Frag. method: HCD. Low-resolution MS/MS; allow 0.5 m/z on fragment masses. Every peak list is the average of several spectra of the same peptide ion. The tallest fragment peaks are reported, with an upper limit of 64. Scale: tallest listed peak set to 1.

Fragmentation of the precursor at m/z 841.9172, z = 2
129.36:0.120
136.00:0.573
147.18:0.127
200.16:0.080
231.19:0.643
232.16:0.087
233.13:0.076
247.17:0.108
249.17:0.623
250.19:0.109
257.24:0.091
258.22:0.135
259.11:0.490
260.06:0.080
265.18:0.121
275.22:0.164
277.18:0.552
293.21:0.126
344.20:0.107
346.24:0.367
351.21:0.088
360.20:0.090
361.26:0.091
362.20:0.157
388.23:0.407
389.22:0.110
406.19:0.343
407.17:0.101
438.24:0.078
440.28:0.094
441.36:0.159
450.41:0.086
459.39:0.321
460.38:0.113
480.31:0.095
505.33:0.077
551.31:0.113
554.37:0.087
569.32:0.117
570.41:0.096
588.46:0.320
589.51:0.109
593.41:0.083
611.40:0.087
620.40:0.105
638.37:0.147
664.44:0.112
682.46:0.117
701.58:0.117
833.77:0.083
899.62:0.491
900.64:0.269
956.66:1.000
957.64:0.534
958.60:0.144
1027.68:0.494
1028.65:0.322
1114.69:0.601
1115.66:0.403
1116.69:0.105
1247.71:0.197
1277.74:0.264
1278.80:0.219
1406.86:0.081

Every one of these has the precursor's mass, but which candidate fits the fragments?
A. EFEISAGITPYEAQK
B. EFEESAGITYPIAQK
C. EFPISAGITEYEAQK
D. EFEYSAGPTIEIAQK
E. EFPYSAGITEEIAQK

Option D.

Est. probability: 99%
What each peak is: imm Y at 136.00, y1 at 147.18, a2 at 249.17, y2-H2O at 257.24, y2-NH3 at 258.22, b2-H2O at 259.11, y2 at 275.22, b2 at 277.18, y3 at 346.24, b3-H2O at 388.23, b3-H2O isotope at 389.22, b3 at 406.19, b3 isotope at 407.17, y4-H2O at 441.36, y8++ at 450.41, y4 at 459.39, y4 isotope at 460.38, y10-H2O++ at 505.33, b4-H2O at 551.31, b4 at 569.32, y5 at 588.46, y5 isotope at 589.51, b5-H2O at 638.37, y6 at 701.58, y8 at 899.62, y8 isotope at 900.64, y9 at 956.66, y9 isotope at 957.64, y10 at 1027.68, y10 isotope at 1028.65, y11 at 1114.69, y11 isotope at 1115.66, y12 at 1277.74, y12 isotope at 1278.80, y13 at 1406.86